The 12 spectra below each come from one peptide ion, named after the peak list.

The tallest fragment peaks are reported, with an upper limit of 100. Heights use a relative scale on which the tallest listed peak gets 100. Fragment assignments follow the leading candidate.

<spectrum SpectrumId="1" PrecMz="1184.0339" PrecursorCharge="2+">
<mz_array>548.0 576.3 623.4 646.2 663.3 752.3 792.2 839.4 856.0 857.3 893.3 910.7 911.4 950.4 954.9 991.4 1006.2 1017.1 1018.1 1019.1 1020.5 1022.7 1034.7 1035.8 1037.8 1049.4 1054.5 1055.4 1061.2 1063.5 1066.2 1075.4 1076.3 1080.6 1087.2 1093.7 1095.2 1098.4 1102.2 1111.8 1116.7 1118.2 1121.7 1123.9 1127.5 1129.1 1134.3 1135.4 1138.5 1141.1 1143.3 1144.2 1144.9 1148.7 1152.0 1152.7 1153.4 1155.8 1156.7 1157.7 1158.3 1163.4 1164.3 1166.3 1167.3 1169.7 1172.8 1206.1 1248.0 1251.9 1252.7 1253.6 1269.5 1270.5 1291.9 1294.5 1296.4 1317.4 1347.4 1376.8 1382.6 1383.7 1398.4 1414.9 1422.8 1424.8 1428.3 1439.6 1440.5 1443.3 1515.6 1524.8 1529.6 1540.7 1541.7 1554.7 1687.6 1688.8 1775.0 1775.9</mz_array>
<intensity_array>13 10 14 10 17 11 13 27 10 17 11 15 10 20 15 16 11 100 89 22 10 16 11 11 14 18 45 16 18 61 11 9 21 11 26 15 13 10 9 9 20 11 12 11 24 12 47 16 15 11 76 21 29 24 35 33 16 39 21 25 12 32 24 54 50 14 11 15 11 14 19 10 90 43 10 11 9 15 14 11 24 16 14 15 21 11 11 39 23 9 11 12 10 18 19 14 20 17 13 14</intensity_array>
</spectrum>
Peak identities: y(11) (1269.5), y(19)++ (1063.5), y(9) (1054.5), y(11) isotope (1270.5), y(13) (1439.6), y(7) (839.4), y(12) (1382.6), y(13) isotope (1440.5), y(8)-NH3 (950.4), y(14) isotope (1541.7), y(14) (1540.7), b(6)-NH3 (663.3), y(9) isotope (1055.4), y(5) (623.4), b(10)-H2O (1080.6), y(6) (752.3), b(5)-NH3 (576.3), b(8)-NH3 (911.4)
Proposed peptides:
#1 QIGM(ox)FSFTGLSQSQSENM(ox)TNK: 99%
Modifications: oxidation on M4 and oxidation on M18; Formula: C98H155N27O37S2; Backbone bonds with an ion: 9 of 20; Order not fixed by the main ion series: Q1-I2, G3-F7, S11-Q12, S13-Q14, N17-K21

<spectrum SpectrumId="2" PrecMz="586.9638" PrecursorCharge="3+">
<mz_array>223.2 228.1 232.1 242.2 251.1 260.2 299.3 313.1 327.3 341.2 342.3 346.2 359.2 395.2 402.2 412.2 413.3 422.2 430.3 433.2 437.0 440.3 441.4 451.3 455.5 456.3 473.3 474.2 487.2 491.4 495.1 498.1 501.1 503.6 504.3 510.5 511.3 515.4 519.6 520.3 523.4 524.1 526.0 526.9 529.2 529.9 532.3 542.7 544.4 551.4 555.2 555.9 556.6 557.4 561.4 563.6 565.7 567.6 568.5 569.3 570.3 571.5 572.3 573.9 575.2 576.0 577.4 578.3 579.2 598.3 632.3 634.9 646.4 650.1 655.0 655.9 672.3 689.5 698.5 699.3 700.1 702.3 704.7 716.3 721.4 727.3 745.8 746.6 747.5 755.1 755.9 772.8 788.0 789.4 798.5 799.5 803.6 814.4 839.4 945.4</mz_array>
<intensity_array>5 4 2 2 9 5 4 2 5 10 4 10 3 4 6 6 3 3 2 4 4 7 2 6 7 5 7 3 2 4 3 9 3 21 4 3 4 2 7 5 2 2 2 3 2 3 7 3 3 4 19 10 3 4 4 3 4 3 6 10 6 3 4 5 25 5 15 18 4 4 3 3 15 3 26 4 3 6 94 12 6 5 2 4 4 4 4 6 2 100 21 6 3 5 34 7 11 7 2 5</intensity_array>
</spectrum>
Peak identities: y(14)++ (755.1), y(13)++ (698.5), y(15)++ (798.5), y(12)++ (655.0), y(14)+++ (503.6), y(10)++ (555.2), b(3)-H2O (346.2), b(2) (251.1), b(4) (451.3), y(6) (702.3), b(7) (721.4), y(7) (839.4), y(2) (232.1)
Proposed peptides:
#1 YSLSQAAQAHIDLEGR: 99%
Modifications: none; Formula: C75H119N23O26; Backbone bonds with an ion: 9 of 15; Order not fixed by the main ion series: Q5-A6, Q8-A9, I11-E14, G15-R16

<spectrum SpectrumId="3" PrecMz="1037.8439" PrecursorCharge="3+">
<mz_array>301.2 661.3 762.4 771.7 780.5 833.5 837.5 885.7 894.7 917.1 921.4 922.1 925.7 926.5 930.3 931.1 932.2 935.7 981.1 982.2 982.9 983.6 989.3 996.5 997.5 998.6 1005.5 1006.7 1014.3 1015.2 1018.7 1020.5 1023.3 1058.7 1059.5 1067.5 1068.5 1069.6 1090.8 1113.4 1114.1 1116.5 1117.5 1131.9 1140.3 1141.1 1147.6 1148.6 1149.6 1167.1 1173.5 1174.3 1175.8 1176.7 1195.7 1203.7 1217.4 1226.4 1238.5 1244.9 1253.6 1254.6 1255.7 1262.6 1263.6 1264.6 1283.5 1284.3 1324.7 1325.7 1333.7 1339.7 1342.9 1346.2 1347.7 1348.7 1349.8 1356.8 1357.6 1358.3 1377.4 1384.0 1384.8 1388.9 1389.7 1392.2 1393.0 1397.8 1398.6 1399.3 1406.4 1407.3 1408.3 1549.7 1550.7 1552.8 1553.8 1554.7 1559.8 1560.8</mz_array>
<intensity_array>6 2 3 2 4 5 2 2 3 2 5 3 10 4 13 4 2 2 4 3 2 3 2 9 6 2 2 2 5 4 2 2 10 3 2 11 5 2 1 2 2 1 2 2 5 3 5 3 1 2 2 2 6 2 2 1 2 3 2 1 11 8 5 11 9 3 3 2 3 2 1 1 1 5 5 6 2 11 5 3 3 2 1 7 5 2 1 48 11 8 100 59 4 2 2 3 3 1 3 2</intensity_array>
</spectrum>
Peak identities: b(26)++ (1406.4), b(18)++ (930.3), b(25)++ (1356.8), b(12) (1262.6), y(11) (1253.6), y(10) (1067.5), y(17)++ (925.7), b(19)++ (1023.3), y(9) (996.5), b(12) isotope (1263.6), y(11) isotope (1254.6), b(22)++ (1175.8), y(3) (301.2), y(9) isotope (997.5), y(10) isotope (1068.5), b(25)-H2O++ (1347.7), b(21)++ (1140.3), b(11) (1147.6), y(8) (833.5), b(15)++ (780.5), y(7) (762.4), b(17)++ (894.7), y(14) isotope (1553.8), b(15) (1559.8), y(12) (1324.7), y(14) (1552.8), y(25)++ (1358.3), b(11) isotope (1148.6), b(15) isotope (1560.8), y(12) isotope (1325.7)
Proposed peptides:
#1 GPIENLSDHLADPTVNNAWAYATNFVPGK: 99%
Modifications: none; Formula: C140H207N37O44; Backbone bonds with an ion: 12 of 28; Order not fixed by the main ion series: G1-E4, N5-A11, P13-V15, T23-F25, P27-K29

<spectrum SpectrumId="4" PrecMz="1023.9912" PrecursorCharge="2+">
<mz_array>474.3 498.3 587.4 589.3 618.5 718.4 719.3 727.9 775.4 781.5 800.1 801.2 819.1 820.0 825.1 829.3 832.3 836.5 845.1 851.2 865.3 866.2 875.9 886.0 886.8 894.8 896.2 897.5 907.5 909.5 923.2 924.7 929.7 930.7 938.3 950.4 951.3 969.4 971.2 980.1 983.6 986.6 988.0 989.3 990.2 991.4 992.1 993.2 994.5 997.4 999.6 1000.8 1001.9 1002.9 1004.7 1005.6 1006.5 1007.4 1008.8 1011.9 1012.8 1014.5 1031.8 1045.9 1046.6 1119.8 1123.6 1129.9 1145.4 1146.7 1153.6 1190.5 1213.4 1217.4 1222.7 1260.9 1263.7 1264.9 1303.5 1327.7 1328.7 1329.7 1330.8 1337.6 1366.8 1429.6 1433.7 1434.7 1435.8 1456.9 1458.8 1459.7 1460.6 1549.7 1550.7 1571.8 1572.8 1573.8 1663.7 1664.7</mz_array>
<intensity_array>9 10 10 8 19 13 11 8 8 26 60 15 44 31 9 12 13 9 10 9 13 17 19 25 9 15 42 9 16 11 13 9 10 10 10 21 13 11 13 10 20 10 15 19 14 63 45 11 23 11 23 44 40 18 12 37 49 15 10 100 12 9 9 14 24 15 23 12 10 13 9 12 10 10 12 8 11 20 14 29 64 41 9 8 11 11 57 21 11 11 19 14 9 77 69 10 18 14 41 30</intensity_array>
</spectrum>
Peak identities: y(14) (1549.7), y(14) isotope (1550.7), y(15) (1663.7), y(15) isotope (1664.7), y(7) (781.5), y(10) (1123.6), y(6) (618.5), b(9)-NH3 (907.5), y(11) (1222.7), b(13) (1429.6), b(5) (498.3), y(14)++ (775.4), y(12) (1337.6)
Proposed peptides:
#1 GNVINPDDVVNEYGADSLR: 90%
Modifications: none; Formula: C86H135N25O33; Backbone bonds with an ion: 7 of 18; Order not fixed by the main ion series: G1-I4, P6-D7, V10-E12, G14-R19

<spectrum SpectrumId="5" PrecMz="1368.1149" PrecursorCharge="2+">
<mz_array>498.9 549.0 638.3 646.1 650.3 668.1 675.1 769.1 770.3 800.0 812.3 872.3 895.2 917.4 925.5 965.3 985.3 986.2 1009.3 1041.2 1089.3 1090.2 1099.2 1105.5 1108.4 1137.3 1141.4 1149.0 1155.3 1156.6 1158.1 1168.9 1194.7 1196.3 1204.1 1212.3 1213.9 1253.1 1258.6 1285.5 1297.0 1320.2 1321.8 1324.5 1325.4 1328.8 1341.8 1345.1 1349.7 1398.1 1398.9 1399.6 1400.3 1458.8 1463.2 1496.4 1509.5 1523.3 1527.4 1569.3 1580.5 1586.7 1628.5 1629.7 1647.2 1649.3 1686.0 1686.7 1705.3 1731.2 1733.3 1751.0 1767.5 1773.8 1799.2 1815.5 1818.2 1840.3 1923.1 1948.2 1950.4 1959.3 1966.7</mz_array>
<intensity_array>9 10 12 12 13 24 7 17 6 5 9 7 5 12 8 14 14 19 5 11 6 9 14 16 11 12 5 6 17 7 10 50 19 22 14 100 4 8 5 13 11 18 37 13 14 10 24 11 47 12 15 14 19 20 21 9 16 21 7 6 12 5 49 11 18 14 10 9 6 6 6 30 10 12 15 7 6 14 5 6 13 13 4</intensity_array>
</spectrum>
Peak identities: y(13) (1212.3), y(22)++ (1168.9), y(16) (1628.5), y(7) (668.1), b(13) (1523.3), b(12)-NH3 (1320.2), y(12) (1155.3), y(8) (769.1), y(15)-H2O (1509.5), y(10) (985.3), y(23)++ (1204.1), y(12)-H2O (1137.3), b(14) (1580.5), b(10)-NH3 (1090.2), b(5) (498.9), y(15) (1527.4), y(8) isotope (770.3), b(10)-H2O (1089.3), b(18) (1966.7)
Proposed peptides:
#1 NDVAVYDGSWTEWGGLSETPVATHSG: 99%
Modifications: none; Formula: C120H171N31O43; Backbone bonds with an ion: 10 of 25; Order not fixed by the main ion series: N1-V3, Y6-W10, E12-W13, G15-L16, S17-E18, P20-G26

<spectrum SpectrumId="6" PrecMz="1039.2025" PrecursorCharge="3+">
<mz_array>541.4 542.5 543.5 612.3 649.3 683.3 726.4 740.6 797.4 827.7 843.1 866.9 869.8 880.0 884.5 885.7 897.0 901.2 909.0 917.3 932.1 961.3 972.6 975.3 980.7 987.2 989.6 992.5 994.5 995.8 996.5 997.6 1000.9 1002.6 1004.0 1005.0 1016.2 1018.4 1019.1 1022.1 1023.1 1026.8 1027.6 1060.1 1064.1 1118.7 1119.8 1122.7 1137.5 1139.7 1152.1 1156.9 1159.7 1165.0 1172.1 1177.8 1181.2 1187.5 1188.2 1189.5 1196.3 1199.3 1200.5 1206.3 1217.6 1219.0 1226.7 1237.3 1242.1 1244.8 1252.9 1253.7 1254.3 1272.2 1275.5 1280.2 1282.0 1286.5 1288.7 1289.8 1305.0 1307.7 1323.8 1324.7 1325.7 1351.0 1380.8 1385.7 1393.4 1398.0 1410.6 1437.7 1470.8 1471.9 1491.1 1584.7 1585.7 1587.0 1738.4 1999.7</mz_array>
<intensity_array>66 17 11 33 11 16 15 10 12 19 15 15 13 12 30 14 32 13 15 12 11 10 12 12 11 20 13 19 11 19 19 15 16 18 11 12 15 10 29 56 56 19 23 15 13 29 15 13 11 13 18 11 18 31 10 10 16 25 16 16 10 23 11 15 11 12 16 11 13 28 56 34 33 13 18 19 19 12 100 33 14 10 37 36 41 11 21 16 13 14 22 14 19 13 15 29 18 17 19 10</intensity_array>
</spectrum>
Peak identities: y(5) (541.4), b(27)++ (1252.9), b(13) (1323.8), b(13) isotope (1324.7), y(6) (612.3), y(20)++ (897.0), y(10) (884.5), b(14) (1470.8), y(5) isotope (542.5), y(7) (683.3), b(16)++ (843.1), b(7) (726.4), b(14) isotope (1471.9), b(8) (797.4), b(19)++ (980.7), y(8) (740.6)
Proposed peptides:
#1 NAIQEAVANAELVFITAGM(ox)GGGTGSGAAPVVAR: 90%
Modifications: oxidation on M19; Formula: C133H219N39O45S; Backbone bonds with an ion: 11 of 32; Order not fixed by the main ion series: N1-V7, N9-V13, I15-T16, A17-M19, G20-T23, G24-S25, P29-R33

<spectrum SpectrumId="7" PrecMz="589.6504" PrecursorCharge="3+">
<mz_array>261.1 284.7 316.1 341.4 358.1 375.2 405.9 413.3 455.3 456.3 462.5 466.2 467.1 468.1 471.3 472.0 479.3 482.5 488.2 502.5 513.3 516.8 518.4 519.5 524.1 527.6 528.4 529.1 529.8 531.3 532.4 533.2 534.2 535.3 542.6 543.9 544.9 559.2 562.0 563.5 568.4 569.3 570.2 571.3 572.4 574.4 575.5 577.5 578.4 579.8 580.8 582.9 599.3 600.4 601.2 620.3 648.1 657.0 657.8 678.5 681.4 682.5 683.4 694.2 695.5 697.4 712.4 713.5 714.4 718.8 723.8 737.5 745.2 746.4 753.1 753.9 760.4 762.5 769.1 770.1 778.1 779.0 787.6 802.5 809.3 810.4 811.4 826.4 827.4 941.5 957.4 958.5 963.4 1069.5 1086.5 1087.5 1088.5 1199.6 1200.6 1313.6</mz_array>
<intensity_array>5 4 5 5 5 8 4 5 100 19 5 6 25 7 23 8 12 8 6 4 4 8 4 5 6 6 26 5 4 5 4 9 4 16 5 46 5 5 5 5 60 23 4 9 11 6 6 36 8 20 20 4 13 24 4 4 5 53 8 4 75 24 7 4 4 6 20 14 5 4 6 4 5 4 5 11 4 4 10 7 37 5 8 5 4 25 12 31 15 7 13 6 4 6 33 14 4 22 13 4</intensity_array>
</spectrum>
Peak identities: y(4) (455.3), y(6) (681.4), y(5) (568.4), b(12)++ (657.0), b(10)++ (543.9), y(14)++ (778.1), b(10) (1086.5), b(8) (826.4), y(9)++ or b(5) (528.4), y(7) (810.4), y(6) isotope (682.5), b(11)++ (600.4), y(5) isotope (569.3), y(8)++ (471.3), b(11) (1199.6), b(7) (712.4), y(4) isotope (456.3), b(10) isotope (1087.5), b(9) (957.4), b(11) isotope (1200.6), b(6) (599.3), b(9)++ (479.3), y(7) isotope (811.4), b(14)-H2O++ or b(14)-NH3++ (753.9), a(6) (571.3), y(8) (941.5), b(9) isotope (958.5), b(4) (413.3), y(3) (358.1), y(11)++ (620.3)
Proposed peptides:
#1 LVEADALNMEIIPNPK: 99%
Modifications: none; Formula: C78H131N19O25S; Backbone bonds with an ion: 11 of 15; Order not fixed by the main ion series: L1-V2, E3-A4, N14-K16

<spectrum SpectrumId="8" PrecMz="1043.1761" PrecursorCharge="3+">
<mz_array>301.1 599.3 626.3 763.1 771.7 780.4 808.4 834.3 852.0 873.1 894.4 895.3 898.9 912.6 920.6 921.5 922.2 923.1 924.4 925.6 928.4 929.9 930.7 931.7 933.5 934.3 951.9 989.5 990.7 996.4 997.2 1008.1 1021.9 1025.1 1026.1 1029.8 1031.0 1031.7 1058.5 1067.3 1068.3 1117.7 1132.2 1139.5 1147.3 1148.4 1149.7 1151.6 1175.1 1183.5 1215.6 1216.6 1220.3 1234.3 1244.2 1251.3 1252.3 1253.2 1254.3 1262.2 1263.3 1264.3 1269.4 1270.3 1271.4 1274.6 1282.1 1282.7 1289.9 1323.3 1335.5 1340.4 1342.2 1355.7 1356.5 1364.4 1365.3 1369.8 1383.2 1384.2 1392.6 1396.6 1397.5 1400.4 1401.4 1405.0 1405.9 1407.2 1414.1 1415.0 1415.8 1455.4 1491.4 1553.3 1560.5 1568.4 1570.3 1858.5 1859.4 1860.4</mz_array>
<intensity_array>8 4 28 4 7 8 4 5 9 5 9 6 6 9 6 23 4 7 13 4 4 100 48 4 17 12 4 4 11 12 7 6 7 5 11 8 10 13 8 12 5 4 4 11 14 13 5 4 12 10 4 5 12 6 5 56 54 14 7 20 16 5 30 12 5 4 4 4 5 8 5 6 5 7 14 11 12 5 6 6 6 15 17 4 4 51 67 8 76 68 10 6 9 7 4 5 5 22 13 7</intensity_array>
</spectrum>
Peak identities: b(18)++ (929.9), b(26)++ (1414.1), y(11)-H2O (1251.3), b(26)-H2O++ (1405.0), y(11) (1269.4), b(18) (1858.5), b(12) (1262.2), y(17)++ (933.5), b(12) isotope (1263.3), b(11) (1147.3), y(17)-H2O++ (924.4), b(18) isotope (1859.4), b(11) isotope (1148.4), y(11) isotope (1270.3), b(22)++ (1175.1), y(18)++ (990.7), y(19)++ (1026.1), b(28)++ (1491.4), b(17)++ (894.4), b(15)++ (780.4), y(12)-NH3 (1323.3), y(3) (301.1), y(12) (1340.4), y(15)++ (834.3), y(14) (1568.4), b(24)++ (1289.9), y(21)++ (1151.6)
Proposed peptides:
#1 GPIENLSDHLADPTVNNAWAYATQFTPGK: 98%
Modifications: none; Formula: C140H207N37O45; Backbone bonds with an ion: 12 of 28; Order not fixed by the main ion series: G1-D8, H9-L10, P13-T14, W19-A22, T23-Q24, F25-T26, P27-G28

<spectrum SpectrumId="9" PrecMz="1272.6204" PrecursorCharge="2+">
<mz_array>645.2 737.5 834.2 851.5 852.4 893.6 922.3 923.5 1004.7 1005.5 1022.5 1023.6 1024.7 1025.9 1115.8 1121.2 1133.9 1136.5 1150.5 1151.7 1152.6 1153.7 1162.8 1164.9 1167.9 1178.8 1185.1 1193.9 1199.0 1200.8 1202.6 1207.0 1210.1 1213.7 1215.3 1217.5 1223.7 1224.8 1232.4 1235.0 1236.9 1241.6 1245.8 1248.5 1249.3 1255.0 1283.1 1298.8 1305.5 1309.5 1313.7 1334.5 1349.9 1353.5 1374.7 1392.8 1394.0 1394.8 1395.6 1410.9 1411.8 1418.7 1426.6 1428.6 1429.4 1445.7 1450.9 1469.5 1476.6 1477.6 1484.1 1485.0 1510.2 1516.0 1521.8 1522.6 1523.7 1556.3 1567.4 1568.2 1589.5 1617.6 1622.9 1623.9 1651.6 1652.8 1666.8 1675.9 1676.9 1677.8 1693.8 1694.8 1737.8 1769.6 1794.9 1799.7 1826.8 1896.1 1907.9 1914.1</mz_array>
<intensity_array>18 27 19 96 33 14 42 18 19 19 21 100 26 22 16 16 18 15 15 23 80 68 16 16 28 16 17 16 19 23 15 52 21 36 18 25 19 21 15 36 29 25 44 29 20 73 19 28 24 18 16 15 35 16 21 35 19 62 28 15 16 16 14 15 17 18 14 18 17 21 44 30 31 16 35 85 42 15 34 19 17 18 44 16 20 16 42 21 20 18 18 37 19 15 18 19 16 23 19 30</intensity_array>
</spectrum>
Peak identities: y(10) (1023.6), y(8) (851.5), y(14) (1522.6), y(11) (1152.6), y(11) isotope (1153.7), y(13) (1394.8), b(14) (1622.9), y(14) isotope (1523.7), b(13) (1521.8), b(12) (1392.8), y(8) isotope (852.4), y(17) (1914.1), y(13) isotope (1395.6), y(7) (737.5), y(10) isotope (1024.7), b(15)-H2O (1675.9), b(9) (1022.5), b(12) isotope (1394.0), b(14) isotope (1623.9), b(10) (1150.5), b(8) (893.6)
Proposed peptides:
#1 LAYVALDFEQELETANSSSSLEK: 90%
Modifications: none; Formula: C111H174N26O42; Backbone bonds with an ion: 9 of 22; Order not fixed by the main ion series: L1-L6, D7-F8, E11-L12, S17-K23

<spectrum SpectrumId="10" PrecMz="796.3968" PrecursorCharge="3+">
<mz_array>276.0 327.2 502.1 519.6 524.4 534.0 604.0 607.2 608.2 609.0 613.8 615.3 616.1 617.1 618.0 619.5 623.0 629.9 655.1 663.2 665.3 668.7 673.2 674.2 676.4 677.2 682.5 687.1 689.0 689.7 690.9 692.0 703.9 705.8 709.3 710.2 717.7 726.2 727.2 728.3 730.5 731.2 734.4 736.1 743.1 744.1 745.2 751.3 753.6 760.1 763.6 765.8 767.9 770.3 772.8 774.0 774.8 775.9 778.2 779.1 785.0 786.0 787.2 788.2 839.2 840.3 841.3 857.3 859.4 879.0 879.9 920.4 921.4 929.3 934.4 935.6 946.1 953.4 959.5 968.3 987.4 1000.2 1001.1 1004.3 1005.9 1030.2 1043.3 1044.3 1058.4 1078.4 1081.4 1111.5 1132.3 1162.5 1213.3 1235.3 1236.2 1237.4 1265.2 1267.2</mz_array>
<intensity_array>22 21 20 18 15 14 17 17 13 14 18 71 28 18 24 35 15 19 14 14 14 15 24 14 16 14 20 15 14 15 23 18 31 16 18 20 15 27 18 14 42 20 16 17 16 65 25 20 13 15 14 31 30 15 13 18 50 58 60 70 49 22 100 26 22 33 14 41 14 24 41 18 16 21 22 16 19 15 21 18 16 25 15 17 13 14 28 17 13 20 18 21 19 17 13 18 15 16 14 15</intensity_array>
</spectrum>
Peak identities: y(5) (615.3), y(6) (744.1), y(13)++ (774.8), b(12)++ (730.5), y(7) (857.3), y(15)++ (879.9), b(7) (840.3), b(13)++ (765.8), y(5) isotope (616.1), y(9) (1043.3), y(6)-H2O or y(12)++ (726.2), y(6) isotope (745.2), y(7)-H2O (839.2), b(4) (502.1), b(8)-NH3 (920.4), y(9) isotope (1044.3), b(10)++ (607.2), b(7) isotope (841.3)
Proposed peptides:
#1 (ac)-AFQLKPLPFEMDALEPHM(ox)SK: 99%
Modifications: acetylation on the N-terminus and oxidation on M18; Formula: C109H167N25O31S2; Backbone bonds with an ion: 9 of 19; Order not fixed by the main ion series: A1-L4, P6-L7, P8-E10, P16-K20

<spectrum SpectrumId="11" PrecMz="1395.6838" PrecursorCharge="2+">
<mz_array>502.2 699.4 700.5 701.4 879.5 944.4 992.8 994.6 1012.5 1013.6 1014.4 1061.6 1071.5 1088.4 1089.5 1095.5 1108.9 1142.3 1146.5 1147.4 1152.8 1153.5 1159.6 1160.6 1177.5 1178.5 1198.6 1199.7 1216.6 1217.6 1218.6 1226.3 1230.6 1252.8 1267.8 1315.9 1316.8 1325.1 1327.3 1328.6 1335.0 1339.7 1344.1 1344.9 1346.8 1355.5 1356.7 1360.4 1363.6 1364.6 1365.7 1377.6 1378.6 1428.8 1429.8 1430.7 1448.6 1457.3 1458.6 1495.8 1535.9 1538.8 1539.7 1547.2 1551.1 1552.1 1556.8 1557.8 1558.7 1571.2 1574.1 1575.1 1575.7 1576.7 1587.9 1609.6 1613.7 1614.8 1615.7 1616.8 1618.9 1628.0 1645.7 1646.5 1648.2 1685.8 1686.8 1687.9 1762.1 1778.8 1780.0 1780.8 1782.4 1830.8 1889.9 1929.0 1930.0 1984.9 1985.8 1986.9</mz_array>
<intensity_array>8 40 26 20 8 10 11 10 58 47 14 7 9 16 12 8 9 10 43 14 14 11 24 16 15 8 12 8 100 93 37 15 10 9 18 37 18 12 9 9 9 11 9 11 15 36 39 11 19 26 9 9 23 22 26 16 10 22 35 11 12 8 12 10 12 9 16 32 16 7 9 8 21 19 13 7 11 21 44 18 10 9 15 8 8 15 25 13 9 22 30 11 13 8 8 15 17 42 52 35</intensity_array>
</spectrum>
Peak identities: y(11) (1216.6), y(11) isotope (1217.6), y(9) (1012.5), y(9) isotope (1013.6), y(6) (699.4), y(12) (1315.9), b(15)-NH3 (1557.8), y(10) or b(12)-NH3 (1159.6), y(13) (1428.8), b(17) (1778.8), y(14) or b(16)-NH3 (1614.8), y(12) isotope (1316.8), y(17) isotope (1930.0), b(11)-NH3 (1088.4), b(15)-NH3 isotope (1558.7), b(15)-H2O (1556.8), y(17) (1929.0), y(15) (1685.8), b(11)-NH3 isotope (1089.5), y(11)-H2O (1198.6), b(16)-H2O (1613.7)
Proposed peptides:
#1 QAAATQFGSGWAWLVGM(ox)PTDPLVENK: 90%
Modifications: oxidation on M17; Formula: C126H188N32O38S; Backbone bonds with an ion: 7 of 25; Order not fixed by the main ion series: Q1-S9, G10-W11, A12-W13, G16-M17, P18-D20, P21-K26

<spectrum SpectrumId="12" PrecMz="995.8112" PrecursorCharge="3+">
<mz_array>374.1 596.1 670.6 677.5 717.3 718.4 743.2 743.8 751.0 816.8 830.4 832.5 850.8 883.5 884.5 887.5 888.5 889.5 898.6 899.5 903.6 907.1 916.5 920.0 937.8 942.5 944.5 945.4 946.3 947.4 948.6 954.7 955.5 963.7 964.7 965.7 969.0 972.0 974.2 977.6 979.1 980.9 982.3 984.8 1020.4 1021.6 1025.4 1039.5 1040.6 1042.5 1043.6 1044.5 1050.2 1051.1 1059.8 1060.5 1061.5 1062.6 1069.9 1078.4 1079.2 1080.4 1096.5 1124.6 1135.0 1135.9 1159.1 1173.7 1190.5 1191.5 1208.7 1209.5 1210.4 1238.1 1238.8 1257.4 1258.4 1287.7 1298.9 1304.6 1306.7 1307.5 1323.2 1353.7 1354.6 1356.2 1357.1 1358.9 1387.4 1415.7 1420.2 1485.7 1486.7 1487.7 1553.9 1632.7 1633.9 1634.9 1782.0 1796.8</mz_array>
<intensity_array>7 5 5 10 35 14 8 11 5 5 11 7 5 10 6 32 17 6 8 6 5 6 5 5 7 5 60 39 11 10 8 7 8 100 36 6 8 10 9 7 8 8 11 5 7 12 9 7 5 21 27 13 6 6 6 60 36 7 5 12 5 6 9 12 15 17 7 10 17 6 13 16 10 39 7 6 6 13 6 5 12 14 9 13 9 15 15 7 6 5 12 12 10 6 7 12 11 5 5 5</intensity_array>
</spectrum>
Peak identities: y(17)++ (963.7), b(10) (1060.5), y(9) (944.5), y(9) isotope (945.4), b(10) isotope (1061.5), y(6) or b(7) (717.3), y(8) (887.5), y(10) (1043.6), b(10)-H2O (1042.5), y(8) isotope (888.5), y(11) (1190.5), y(20)++ or b(21)++ (1135.0), b(25)++ (1356.2), y(12) (1353.7), y(21)++ (1208.7), y(10) isotope (1044.5), b(26)++ (1420.2), b(24)++ (1306.7), b(20)++ (1078.4), b(14) (1485.7), b(18)++ (1021.6), b(15) (1632.7), b(14)++ (743.8), b(15) isotope (1633.9), y(7) (830.4), y(12)++ (677.5), b(17)++ (972.0), b(14) isotope (1486.7), y(12) isotope (1354.6), b(16)++ (898.6), y(24)++ (1358.9), y(3) (374.1), b(8) (832.5), b(19)++ (1050.2), y(11) isotope (1191.5), y(13)++ (751.0)
Proposed peptides:
#1 GVLDGQFDDLPEQAFYM(ox)VGGIDEVVQK: 99%
Modifications: oxidation on M17; Formula: C133H201N31O45S; Backbone bonds with an ion: 14 of 26; Order not fixed by the main ion series: G1-L3, D4-Q6, F7-D8, D9-L10, P11-A14, I21-V24

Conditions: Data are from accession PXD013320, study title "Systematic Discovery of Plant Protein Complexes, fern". The analysed material came from Ceratopteris richardii. Digestion: trypsin. Instrument for these spectra: Orbitrap Fusion. Expect fragment mass errors of up to 0.5 m/z.